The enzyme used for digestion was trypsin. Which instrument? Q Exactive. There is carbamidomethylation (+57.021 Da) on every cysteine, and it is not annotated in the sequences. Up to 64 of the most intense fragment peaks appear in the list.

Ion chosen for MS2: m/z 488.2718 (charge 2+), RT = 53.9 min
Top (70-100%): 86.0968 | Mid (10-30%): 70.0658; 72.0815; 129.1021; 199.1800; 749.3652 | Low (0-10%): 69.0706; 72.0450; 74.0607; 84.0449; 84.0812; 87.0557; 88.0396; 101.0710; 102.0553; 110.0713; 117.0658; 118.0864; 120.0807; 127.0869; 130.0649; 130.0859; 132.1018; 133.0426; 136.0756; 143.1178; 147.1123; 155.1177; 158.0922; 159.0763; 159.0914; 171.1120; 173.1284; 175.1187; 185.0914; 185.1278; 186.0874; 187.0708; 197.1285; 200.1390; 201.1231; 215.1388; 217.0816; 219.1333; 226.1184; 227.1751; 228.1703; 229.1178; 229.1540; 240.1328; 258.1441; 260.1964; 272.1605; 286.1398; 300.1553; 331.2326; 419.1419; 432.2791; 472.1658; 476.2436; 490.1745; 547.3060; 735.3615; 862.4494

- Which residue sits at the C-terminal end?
  It is lysine (K).

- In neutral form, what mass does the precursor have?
  Applying (m/z − 1.00728) × 2 yields 974.529 Da.

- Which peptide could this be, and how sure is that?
  ILSDDTALK (high)

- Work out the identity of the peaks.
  {"86.0968": "Imm-L/I", "199.1800": "a2", "129.1021": "y1-H2O", "749.3652": "y7", "74.0607": "Imm-T", "84.0812": "Imm-K-NH3", "201.1231": "internal LS", "147.1123": "y1", "260.1964": "y2", "227.1751": "b2", "862.4494": "y8", "173.1284": "internal LS-CO", "130.0859": "y1-NH3", "432.2791": "y4", "331.2326": "y3", "547.3060": "y5", "217.0816": "internal DT", "88.0396": "Imm-D", "185.1278": "internal AL", "419.1419": "internal SDDT"}

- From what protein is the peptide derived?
  UV excision repair protein RAD23 (rad23b, A0A2R8PYT0), residues 52 to 60.